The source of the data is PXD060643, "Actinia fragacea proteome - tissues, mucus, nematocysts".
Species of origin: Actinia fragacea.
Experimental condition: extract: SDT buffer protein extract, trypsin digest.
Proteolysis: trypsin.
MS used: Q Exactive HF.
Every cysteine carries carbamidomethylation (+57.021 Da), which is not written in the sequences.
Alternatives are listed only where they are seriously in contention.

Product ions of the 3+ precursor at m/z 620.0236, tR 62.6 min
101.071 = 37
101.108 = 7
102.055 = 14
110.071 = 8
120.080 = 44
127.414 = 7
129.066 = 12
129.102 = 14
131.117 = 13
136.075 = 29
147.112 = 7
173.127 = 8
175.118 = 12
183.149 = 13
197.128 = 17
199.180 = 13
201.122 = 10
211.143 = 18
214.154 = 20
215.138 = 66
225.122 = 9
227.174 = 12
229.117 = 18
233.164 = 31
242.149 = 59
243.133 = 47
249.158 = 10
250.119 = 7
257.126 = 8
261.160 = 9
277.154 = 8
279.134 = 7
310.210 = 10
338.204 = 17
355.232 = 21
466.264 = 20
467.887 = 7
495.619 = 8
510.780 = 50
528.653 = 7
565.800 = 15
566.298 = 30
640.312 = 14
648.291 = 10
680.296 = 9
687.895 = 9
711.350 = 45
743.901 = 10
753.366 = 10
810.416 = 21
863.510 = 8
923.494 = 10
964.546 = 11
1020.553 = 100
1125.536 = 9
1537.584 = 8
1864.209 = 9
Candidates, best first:
- ELIQILQPLVAAHQER, probability 0.99
Calculated mass: 1857.0472 Da; Bonds covered: 8 of 15; From protein: Tryptophan--tRNA ligase, cytoplasmic (LOC116294334, A0A6P8HN31); Stretches of unproven order: E1-L2, I3-Q4, I5-Q7, A12-E15
Fragment assignments: 101.071 Q immonium, 102.055 a1, 110.071 H immonium, 175.118 y1, 183.149 int. PL-28, 199.180 int. LI-28, 211.143 int. PL, 214.154 int. IQ-28, 215.138 a2, 225.122 b2-18, 227.174 int. LI, 242.149 int. IQ, 243.133 b2, 310.210 int. PLV, 338.204 b3-18, 355.232 int. LIQ, 466.264 b4-18, 510.780 y9^2, 565.800 y10-18^2, 566.298 y10-17^2, 640.312 y5, 687.895 y12^2, 711.350 y6, 810.416 y7, 923.494 y8, 1020.553 y9